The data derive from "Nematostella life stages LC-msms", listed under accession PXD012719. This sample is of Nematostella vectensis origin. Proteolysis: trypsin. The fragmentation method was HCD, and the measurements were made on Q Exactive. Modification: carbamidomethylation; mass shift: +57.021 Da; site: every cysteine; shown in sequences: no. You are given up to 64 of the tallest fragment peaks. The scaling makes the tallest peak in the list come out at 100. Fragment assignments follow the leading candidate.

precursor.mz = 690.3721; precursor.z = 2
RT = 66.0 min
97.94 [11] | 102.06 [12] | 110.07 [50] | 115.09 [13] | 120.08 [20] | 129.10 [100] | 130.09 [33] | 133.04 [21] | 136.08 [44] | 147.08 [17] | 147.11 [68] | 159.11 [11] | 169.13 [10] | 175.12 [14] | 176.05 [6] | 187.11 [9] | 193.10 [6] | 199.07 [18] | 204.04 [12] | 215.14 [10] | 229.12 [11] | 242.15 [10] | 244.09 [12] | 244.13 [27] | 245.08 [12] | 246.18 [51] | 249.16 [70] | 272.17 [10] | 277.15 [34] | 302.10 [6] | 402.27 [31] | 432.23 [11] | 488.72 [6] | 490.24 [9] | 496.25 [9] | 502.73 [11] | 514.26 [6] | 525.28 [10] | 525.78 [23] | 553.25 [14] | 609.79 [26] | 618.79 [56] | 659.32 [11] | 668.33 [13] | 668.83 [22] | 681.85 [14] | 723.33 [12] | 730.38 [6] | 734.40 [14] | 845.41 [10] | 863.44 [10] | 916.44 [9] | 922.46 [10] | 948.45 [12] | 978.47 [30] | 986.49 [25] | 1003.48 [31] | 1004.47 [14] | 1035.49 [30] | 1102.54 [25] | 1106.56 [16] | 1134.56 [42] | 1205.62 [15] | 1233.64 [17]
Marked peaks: y1-H2O at 129.10, y1 at 147.11, y2 at 246.18, imm(Y) at 136.08, b10 at 1134.56, y1-NH3 at 130.09, y4 at 402.27, b8 at 978.47, b9 at 1035.49, b11 at 1233.64, a10 at 1106.56, y11-H2O at 1205.62, b6 at 734.40, imm(E) at 102.06, b7++ at 432.23, b7 at 863.44, EDG internal at 302.10
Ranking:
#1 RYAMLVEDGVVK 99%
Theoretical neutral mass: 1378.7279 Da; Cleavages seen: 6 of 11; Species: Nematostella vectensis; Order not shown by the fragments: R1-V6